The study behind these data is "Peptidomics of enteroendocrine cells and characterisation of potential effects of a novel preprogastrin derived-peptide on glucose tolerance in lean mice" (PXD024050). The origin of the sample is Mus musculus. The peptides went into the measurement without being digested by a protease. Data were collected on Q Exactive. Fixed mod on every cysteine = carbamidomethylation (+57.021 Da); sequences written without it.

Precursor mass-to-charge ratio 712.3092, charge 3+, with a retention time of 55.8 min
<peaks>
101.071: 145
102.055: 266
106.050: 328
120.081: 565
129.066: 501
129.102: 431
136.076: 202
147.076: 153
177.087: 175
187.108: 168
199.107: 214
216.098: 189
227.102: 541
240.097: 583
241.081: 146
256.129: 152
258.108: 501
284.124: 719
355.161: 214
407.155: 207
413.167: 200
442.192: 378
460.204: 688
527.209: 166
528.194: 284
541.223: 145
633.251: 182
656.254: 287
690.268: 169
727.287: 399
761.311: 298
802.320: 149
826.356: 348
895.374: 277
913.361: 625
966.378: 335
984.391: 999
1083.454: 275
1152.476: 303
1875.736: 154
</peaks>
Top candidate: EQPGEEDQAVSVSFGDPEGAS (0.75) or EQPGEEDQAVSVSFGDPEGSA (0.15)
Neutral mass: 2133.906 Da
Peaks accounted for for the first candidate:
<peaks>
101.071: 145 "immonium Q"
102.055: 266 "a1"
106.050: 328 "y1"
120.081: 565 "immonium F"
129.066: 501 "GA internal"
129.102: 431 "none"
136.076: 202 "none"
147.076: 153 "none"
177.087: 175 "y2"
187.108: 168 "VS internal"
199.107: 214 "PE-CO internal"
216.098: 189 "y3-H2O"
227.102: 541 "PE internal"
240.097: 583 "b2-H2O"
241.081: 146 "b2-NH3"
256.129: 152 "none"
258.108: 501 "b2"
284.124: 719 "PGE internal"
355.161: 214 "b3"
407.155: 207 "SFGD internal"
413.167: 200 "PGEE internal"
442.192: 378 "y5-H2O"
460.204: 688 "y5"
527.209: 166 "none"
528.194: 284 "PGEED internal"
541.223: 145 "b5"
633.251: 182 "none"
656.254: 287 "PGEEDQ internal"
690.268: 169 "none"
727.287: 399 "none"
761.311: 298 "y8-H2O"
802.320: 149 "none"
826.356: 348 "none"
895.374: 277 "none"
913.361: 625 "b8"
966.378: 335 "b9-H2O"
984.391: 999 "b9"
1083.454: 275 "b10"
1152.476: 303 "b11-H2O"
1875.736: 154 "none"
</peaks>